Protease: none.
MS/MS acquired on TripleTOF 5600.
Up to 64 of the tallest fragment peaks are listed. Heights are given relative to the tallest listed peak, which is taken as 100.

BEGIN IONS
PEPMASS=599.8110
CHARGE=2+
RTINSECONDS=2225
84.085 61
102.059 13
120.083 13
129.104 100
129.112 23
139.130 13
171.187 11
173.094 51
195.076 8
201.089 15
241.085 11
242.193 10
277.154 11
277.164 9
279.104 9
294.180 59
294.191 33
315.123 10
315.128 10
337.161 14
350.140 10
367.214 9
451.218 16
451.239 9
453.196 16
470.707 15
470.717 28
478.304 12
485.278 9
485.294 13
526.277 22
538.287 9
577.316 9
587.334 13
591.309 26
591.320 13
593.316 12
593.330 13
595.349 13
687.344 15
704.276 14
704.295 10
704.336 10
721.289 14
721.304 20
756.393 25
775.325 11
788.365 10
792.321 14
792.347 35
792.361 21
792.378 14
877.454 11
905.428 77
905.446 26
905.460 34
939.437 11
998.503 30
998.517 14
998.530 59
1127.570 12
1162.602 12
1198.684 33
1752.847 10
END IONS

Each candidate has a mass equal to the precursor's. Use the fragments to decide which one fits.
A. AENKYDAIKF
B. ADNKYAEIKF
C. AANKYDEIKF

A, peptide AENKYDAIKF.

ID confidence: 99%
Marked peaks:
294.180 y2 +KF
478.304 y4 +AI
593.330 y5 +D
756.393 y6 +Y
998.530 y8 +NK
1127.570 y9 +E
201.089 b2 +AE
315.128 b3 +N
721.304 b6 +KYD
792.347 b7 +A
905.428 b8 +I
277.154 y2-NH3
704.295 b6-NH3
775.325 b7-NH3
173.094 a2
120.083 F immonium